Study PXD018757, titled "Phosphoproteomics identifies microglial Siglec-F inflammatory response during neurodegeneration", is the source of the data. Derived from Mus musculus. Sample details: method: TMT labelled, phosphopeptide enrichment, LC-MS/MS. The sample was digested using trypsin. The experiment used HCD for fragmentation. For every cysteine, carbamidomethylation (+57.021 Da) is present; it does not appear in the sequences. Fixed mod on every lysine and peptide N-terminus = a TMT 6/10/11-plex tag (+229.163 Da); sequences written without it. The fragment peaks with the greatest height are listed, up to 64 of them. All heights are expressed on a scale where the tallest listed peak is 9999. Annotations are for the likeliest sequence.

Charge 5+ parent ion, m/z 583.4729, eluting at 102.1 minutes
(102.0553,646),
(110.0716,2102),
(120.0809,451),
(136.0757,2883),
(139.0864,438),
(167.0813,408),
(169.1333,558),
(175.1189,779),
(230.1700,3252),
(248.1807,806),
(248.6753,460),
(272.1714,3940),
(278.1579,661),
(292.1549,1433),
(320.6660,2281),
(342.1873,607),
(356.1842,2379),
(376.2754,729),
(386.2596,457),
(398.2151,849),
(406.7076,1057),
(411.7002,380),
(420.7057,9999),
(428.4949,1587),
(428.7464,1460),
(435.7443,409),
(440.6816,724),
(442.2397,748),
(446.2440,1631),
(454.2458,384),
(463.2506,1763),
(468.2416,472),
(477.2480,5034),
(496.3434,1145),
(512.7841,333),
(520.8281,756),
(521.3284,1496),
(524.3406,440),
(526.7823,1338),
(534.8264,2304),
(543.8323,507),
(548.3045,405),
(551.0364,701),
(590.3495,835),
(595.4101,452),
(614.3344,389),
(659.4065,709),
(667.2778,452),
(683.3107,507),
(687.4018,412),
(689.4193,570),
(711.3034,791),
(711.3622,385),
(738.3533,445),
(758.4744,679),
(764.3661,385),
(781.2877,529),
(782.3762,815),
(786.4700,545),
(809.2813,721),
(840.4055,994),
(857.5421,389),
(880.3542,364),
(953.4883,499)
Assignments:
- 102.0553: immonium E
- 110.0716: immonium H
- 136.0757: immonium Y
- 175.1189: y1+
- 230.1700: cleaved tag
- 272.1714: y2+
- 292.1549: b3++
- 320.6660: b4++
- 356.1842: b5++
- 411.7002: b6-H2O++
- 420.7057: b6++
- 440.6816: y8-H3PO4++
- 442.2397: y4-H3PO4+
- 446.2440: b2+
- 468.2416: b7-H2O++
- 477.2480: b7++
- 521.3284: YK internal
- 526.7823: b8++
- 711.3622: b5+
- 781.2877: y7-H3PO4+
- 840.4055: b6+
- 880.3542: y8-H3PO4+
- 953.4883: b7+
Rank 1: TDHGAEIVYKS(ph)PVVS(ph)GDTS(ph)PR
Confidence: 80%
Other contenders: TDHGAEIVY(ph)KSPVVS(ph)GDTS(ph)PR (prob. 5%); TDHGAEIVYKS(ph)PVVS(ph)GDT(ph)SPR (prob. 5%)
Protein match: Microtubule-associated protein tau (Mapt, P10637)
Taxon: Mus musculus